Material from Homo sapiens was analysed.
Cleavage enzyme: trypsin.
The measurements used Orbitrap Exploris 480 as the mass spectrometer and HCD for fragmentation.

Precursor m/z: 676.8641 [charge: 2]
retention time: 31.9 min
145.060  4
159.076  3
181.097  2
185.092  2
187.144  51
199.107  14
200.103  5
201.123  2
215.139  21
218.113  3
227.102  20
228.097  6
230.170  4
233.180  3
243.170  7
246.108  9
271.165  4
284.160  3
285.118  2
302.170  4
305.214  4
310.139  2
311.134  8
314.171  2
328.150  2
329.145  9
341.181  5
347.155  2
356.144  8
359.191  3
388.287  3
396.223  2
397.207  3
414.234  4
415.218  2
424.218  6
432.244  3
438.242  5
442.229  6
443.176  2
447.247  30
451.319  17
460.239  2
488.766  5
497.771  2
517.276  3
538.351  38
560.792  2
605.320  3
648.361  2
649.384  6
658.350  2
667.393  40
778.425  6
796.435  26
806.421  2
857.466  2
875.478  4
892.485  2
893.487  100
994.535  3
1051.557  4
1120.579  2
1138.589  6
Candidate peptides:
1. TLSGTPEESK[TMTpro] (confidence 0.99)
Mods: a TMTpro tag on K10 | Calculated monoisotopic mass: 1351.7156 Da | Bonds covered: 8 of 9 | From protein: Isoform 4 of Collagen alpha-3(VI) chain (COL6A3, P12111-4) | Measured neutral mass: 1351.714 Da | Order not shown by the fragments: T1-L2
Assigned peaks: internal SG (145.06), internal GT (159.08), internal TP-H2O (181.10), a2 (187.14), internal TP (199.11), internal LS (201.12), b2 (215.14), internal PE (227.10), internal SGT-H2O (228.10), internal SGT (246.11), b3-H2O (284.16), b3 (302.17), cleaved tag (305.21), internal TPE-H2O (310.14), internal TPE (328.15), b4-H2O (341.18), internal PEE (356.14), b4 (359.19), a5 (432.24), y5-H2O²⁺ (438.24), b5-H2O (442.23), internal PEES (443.18), y5²⁺ (447.25), y1 (451.32), b5 (460.24), y6-H2O²⁺ (488.77), y6²⁺ (497.77), y7-H2O²⁺ (517.28), y2 (538.35), y8-H2O²⁺ (560.79), y3-H2O (649.38), y3 (667.39), y4-H2O (778.43), y4 (796.44), y5-H2O (875.48), y5 (893.49), y6 (994.54), y7 (1051.56), y8-H2O (1120.58), y8 (1138.59)